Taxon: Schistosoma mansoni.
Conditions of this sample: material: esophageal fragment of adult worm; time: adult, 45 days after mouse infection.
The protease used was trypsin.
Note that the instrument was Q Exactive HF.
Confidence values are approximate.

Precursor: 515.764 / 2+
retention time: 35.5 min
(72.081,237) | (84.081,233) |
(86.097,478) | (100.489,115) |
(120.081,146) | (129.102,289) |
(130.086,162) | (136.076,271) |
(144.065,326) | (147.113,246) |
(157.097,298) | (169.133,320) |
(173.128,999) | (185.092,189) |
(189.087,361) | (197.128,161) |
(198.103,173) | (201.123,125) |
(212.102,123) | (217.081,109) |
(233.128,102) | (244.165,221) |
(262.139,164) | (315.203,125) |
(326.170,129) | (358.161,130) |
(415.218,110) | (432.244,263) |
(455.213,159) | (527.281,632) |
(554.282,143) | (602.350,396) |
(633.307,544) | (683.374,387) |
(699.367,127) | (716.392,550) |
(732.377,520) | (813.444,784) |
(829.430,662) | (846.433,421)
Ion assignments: 72.08 [V immonium]; 84.08 [K-NH3 immonium]; 129.10 [y1-H2O]; 130.09 [y1-NH3]; 136.08 [Y immonium]; 147.11 [y1]; 157.10 [a2]; 185.09 [b2]; 244.17 [y2]; 315.20 [y3]; 527.28 [y5]; 683.37 [y7]; 846.43 [y8]
Ranked matches:
* SPYGVPDAPK | confident, 99%
Mods: none; Elemental formula: C47H71N11O15; Theoretical neutral mass: 1029.5131 Da; Matched intensity: 31%; Species: Schistosoma mansoni; Measured neutral mass: 1029.513 Da; Residues the ladder does not order: S1-P2, G4-V5, P6-D7
Probably mixed in: DTPNGLGIDK/2 at m/z 515.26, with 217.08 [b2]; 262.14 [y2]; 432.24 [y4]; 602.35 [y6]; 716.39 [y7]; 813.44 [y8]